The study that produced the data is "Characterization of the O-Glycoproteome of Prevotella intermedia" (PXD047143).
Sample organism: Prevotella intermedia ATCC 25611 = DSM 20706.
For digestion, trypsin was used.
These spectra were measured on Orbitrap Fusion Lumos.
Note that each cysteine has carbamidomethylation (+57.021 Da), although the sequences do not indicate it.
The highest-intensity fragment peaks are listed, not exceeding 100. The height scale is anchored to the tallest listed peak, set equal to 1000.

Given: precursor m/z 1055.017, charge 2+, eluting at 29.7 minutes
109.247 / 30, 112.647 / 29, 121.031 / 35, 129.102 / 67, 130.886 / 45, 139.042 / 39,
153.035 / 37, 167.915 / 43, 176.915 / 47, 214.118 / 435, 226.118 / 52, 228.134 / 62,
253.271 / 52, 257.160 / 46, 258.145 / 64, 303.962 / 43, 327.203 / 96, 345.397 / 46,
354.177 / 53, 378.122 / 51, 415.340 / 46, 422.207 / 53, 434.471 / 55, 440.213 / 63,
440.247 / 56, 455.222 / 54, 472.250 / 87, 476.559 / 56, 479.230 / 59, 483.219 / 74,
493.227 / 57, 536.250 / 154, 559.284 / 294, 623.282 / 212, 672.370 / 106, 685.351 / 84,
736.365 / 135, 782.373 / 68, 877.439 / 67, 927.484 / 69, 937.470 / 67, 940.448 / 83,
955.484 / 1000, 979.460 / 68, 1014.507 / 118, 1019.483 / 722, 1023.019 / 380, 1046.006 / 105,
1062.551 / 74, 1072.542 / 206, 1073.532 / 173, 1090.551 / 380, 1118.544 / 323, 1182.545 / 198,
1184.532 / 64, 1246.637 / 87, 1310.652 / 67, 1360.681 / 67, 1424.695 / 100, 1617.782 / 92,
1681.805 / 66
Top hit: VNLTGAENKYPGEISGGM[Oxidation]QK (prob. 99%)
Mods: oxidation on M18
Matched peaks: 422.207 [y3 +M[Oxidation]QK], 479.230 [y4 +G], 536.250 [y5 +G], 623.282 [y6 +S], 736.365 [y7 +I], 1019.483 [y10 +PGE], 1182.545 [y11 +Y], 1310.652 [y12 +K], 1424.695 [y13 +N], 214.118 [b2 +VN], 327.203 [b3 +L], 685.351 [b7], 927.484 [b9 +NK], 1090.551 [b10 +Y], 129.102 [y1-H2O], 257.160 [y2-H2O], 258.145 [y2-NH3], 472.250 [y5-CH4SO], 559.284 [y6-CH4SO], 672.370 [y7-CH4SO], 955.484 [y10-CH4SO], 1118.544 [y11-CH4SO], 1246.637 [y12-CH4SO], 1360.681 [y13-CH4SO], 1617.782 [y16-CH4SO], 782.373 [b8-NH3], 1072.542 [b10-H2O], 1073.532 [b10-NH3], 1062.551 [a10], 1023.019 [parent-CH4SO²⁺], 1046.006 [parent-H2O²⁺], 228.134 [NL internal]